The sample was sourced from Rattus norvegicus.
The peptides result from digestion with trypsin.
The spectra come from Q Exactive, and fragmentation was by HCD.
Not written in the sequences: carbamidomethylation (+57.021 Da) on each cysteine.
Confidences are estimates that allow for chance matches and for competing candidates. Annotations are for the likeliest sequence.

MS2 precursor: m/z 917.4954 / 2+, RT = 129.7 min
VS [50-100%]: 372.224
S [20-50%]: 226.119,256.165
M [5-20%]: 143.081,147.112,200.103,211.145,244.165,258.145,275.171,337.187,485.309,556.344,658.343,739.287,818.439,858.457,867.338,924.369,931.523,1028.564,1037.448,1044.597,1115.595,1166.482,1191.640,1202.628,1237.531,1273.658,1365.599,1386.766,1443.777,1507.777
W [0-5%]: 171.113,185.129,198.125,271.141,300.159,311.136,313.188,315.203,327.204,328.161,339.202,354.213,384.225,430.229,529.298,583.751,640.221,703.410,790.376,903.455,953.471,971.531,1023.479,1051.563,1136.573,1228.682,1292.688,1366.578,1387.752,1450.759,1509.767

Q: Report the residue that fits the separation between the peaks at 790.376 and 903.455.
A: The spacing of 113.079 matches leucine or isoleucine (L/I), whose residue mass is 113.084.

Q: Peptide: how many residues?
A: Number of residues: 18.

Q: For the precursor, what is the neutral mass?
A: (m/z − 1.00728) × 2 = 1832.976 Da.

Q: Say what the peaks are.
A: y1 +K = 147.11, y2 +Q = 275.17, y3 +P = 372.22, y4 +I = 485.31, y5 +A = 556.34, y6 +F = 703.41, y7 +D = 818.44, y8 +I = 931.52, y9 +I = 1044.60, y10 +M(ox) = 1191.64, y11 +T = 1292.69, y13 +GT = 1450.76, y14 +G = 1507.78, b2 +AA = 143.08, b3 +L = 256.17, b4 +A = 327.20, b5 +G = 384.23, b9 = 790.38, b10 +I = 903.46, y2-NH3 = 258.15, y3-H2O = 354.21, y13-CH4SO = 1386.77, y14-CH4SO = 1443.78, AL internal = 185.13, PQ-CO internal = 198.13, IP internal = 211.15, PQ internal = 226.12, ALAG internal = 313.19, IPQ internal = 339.20

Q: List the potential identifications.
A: AALAGGTTM(ox)IIDFAIPQK
P(correct): 99%

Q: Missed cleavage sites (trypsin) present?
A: No, none.